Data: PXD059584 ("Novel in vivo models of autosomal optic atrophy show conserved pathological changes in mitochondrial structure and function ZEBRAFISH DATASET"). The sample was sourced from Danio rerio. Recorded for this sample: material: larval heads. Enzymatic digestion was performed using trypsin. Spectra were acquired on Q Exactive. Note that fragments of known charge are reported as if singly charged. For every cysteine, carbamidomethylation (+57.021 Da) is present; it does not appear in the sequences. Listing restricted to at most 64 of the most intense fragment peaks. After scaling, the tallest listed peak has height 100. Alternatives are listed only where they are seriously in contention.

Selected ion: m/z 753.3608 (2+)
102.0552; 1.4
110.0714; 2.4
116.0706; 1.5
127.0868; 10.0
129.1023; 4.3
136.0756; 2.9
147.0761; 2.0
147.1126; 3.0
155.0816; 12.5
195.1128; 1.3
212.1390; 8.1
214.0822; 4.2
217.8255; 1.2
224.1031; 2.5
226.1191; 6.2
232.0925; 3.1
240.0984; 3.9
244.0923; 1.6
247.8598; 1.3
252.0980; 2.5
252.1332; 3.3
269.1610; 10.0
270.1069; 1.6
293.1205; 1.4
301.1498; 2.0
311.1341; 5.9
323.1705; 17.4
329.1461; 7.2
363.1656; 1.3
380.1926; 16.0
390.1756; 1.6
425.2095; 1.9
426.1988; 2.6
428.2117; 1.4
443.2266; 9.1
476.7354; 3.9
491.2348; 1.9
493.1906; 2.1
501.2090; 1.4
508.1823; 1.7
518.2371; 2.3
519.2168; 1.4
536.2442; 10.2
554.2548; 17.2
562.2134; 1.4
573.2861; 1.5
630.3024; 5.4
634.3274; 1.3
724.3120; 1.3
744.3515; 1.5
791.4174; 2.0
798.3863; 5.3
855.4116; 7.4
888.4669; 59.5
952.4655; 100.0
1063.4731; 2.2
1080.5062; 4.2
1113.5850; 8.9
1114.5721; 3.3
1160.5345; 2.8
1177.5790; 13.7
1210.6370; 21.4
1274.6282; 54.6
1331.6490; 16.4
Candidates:
- SSGPPQPGPAGPM(ox)GPR (confidence 99%)
Elemental formula: C63H100N20O21S; Precursor error: -1.5 ppm; Share of listed intensity explained: 83%; Bonds covered: 9 of 15; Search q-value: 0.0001; Protein match: Collagen, type I, alpha 1b isoform X1 (col1a1b, A0A8M2B227); Protein's organism: Danio rerio; Observed mass: 1504.707 Da
What each peak is: int(GP-CO) = 127.0868 | a2 = 147.0761 | int(GP) = 155.0816 | int(PP) = 195.1128 | b3-H2O = 214.0822 | int(PQ) = 226.1191 | b3 = 232.0925 | int(GPP) = 252.1332 | a4 = 301.1498 | b4-H2O = 311.1341 | int(PPQ) = 323.1705 | b4 = 329.1461 | int(GPPQ) = 380.1926 | b5 = 426.1988 | y9++ = 428.2117 | y10++ = 476.7354 | b6-H2O = 536.2442 | b6 = 554.2548 | y5 = 573.2861 | y6 = 630.3024 | precursor-H2O++ = 744.3515 | y9-CH4SO = 791.4174 | y8 = 798.3863 | y9 = 855.4116 | y10-CH4SO = 888.4669 | y10 = 952.4655 | y12-CH4SO = 1113.5850 | y12-NH3 = 1160.5345 | y12 = 1177.5790 | y13-CH4SO = 1210.6370 | y13 = 1274.6282 | y14 = 1331.6490